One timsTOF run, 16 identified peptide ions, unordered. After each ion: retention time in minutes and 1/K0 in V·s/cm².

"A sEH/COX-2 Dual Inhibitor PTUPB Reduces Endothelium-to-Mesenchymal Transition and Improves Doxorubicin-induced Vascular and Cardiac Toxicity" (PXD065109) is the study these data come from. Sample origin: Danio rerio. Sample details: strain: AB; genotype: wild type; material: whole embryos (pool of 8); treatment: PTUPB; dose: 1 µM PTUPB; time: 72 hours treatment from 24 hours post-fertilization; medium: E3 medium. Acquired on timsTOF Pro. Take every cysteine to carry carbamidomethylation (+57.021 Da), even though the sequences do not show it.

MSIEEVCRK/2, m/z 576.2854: 25.5 min, 1/K0 0.856
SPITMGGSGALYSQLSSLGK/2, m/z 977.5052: 66.4 min, 1/K0 1.256
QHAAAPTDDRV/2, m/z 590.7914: 19.5 min, 1/K0 0.904
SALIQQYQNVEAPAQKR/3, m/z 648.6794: 61.5 min, 1/K0 0.887
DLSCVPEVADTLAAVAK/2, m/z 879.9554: 66.2 min, 1/K0 1.070
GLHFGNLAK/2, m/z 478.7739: 30.9 min, 1/K0 0.800
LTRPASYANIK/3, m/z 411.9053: 25.6 min, 1/K0 0.777
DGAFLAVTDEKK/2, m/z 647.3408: 31.6 min, 1/K0 0.925
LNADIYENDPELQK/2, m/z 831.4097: 50.0 min, 1/K0 1.035
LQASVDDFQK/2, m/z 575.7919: 46.6 min, 1/K0 0.846
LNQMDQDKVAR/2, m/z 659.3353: 20.7 min, 1/K0 0.924
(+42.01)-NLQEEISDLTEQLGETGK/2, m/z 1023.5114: 65.8 min, 1/K0 1.161
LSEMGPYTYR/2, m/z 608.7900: 53.1 min, 1/K0 0.892
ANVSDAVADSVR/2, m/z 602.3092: 28.1 min, 1/K0 0.878
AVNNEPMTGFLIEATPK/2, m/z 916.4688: 66.9 min, 1/K0 1.076
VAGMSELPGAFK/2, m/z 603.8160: 59.6 min, 1/K0 0.860